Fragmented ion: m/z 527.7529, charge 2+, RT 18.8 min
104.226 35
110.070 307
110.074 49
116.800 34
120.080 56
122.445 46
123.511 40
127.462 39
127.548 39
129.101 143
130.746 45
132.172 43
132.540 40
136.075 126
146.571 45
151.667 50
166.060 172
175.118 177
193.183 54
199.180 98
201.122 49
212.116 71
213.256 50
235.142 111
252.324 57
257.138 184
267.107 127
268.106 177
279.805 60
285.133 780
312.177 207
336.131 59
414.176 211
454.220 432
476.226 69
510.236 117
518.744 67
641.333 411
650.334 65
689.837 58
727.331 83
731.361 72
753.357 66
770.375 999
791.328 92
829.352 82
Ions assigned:
770.375 → y6
285.133 → b2
454.220 → y7^2
641.333 → y5
110.070 → imm. H
414.176 → b3
312.177 → y2
257.138 → a2
175.118 → y1
267.107 → int HE
510.236 → y4-H2O
518.744 → prec-H2O^2
120.080 → imm. F
201.122 → int LS
Matches:
- FHELSEHR, probability 99%
Mods: none | Molecular formula: C46H67N15O14 | Calculated mass: 1053.4992 Da | Precursor error: -7.5 ppm | Bonds covered: 5 of 7 | Protein: RNA methyltransferase, TrmA family (Fjoh_2500, A5FGZ1) | Observed mass: 1053.491 Da | Stretches of unproven order: L4-E6

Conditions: The biological source of the sample is Flavobacterium johnsoniae UW101. Sample details: strain: UW101; material: soluble fraction; extract: SDS-PAGE gel bands, trypsin digest. Protein digestion was performed with trypsin. Recorded on Orbitrap Fusion Lumos.